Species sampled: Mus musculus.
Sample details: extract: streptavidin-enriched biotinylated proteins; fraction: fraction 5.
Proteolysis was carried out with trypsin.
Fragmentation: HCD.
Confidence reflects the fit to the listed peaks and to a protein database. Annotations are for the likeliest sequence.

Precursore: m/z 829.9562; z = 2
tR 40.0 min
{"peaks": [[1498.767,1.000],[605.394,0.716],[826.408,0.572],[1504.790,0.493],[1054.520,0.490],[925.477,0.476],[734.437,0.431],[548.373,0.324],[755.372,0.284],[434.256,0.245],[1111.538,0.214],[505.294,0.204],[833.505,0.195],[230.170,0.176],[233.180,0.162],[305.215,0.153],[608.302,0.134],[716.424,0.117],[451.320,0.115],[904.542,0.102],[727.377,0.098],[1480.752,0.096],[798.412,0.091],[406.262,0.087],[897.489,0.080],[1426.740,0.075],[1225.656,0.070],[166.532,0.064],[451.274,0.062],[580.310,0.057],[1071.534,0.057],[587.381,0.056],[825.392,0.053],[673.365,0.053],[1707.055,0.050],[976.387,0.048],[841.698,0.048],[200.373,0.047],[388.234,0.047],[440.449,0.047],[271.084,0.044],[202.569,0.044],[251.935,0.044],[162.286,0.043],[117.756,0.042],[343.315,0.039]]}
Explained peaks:
y1 +K[+304.2071] 451.320
y2 +P 548.373
y3 +G 605.394
y4 +E 734.437
y5 +V 833.505
y6 +A 904.542
y9 +ACF 1225.656
b1 +[+304.2071]-E 434.256
b2 +A 505.294
b3 +C 608.302
b4 +F 755.372
b5 +A 826.408
b6 +V 925.477
b7 +E 1054.520
b8 +G 1111.538
y3-H2O 587.381
y4-H2O 716.424
a1 406.262
a3 580.310
a4 727.377
a5 798.412
a6 897.489
cleaved tag 305.215
Peptide: [+304.2071]-EACFAVEGPK[+304.2071] (prob. 99%)
Formula: C62[13C]14H121N13[15N]4O21S | Calculated monoisotopic mass: 1657.8995 Da | Mass error: -1.0 ppm | From protein: Albumin (ALB, P02769) | Residues: 588-597 | Taxon: Bos taurus | Stretches of unproven order: none